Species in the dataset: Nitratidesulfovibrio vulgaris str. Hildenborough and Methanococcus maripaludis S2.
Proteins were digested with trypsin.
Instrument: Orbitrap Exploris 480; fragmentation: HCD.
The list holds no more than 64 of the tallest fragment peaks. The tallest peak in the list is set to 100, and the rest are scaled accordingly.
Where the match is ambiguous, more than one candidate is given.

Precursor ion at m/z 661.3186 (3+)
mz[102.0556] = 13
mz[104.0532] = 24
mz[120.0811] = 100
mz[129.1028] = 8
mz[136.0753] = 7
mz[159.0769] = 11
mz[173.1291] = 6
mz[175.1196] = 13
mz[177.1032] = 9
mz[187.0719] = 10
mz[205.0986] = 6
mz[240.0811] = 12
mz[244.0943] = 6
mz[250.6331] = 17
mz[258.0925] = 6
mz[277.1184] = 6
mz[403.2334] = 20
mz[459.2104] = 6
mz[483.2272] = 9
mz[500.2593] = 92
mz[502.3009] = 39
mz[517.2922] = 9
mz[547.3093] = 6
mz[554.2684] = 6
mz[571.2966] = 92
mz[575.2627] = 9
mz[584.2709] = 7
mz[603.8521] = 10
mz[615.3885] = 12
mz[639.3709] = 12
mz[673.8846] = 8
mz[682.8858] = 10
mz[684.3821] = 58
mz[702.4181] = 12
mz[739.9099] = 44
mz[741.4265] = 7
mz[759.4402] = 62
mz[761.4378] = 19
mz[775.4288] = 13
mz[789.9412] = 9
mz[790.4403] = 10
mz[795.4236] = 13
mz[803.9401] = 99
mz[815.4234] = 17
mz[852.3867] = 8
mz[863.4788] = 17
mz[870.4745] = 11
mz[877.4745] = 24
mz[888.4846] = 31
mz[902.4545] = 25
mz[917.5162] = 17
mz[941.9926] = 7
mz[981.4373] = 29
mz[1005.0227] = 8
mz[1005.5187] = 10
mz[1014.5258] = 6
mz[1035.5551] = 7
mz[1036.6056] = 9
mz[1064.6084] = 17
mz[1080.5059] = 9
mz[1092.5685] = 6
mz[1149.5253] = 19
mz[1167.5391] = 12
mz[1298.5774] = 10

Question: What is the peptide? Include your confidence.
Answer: DAGFEKGFEVSMIAPNNR - 90%

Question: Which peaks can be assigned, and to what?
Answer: 102.0556 = imm(E); 104.0532 = imm(M); 120.0811 = imm(F); 159.0769 = a2; 175.1196 = y1; 177.1032 = GF-CO internal; 187.0719 = b2; 205.0986 = GF internal; 244.0943 = b3; 250.6331 = y4^2; 277.1184 = FE internal; 500.2593 = y4; 554.2684 = y5-NH3; 571.2966 = y5; 575.2627 = b11-H2O^2; 584.2709 = b11^2; 684.3821 = y6; 815.4234 = y7; 852.3867 = b8; 902.4545 = y8; 981.4373 = b9; 1080.5059 = b10; 1149.5253 = b11-H2O; 1167.5391 = b11; 1298.5774 = b12

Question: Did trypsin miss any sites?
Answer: missed=1; after K6.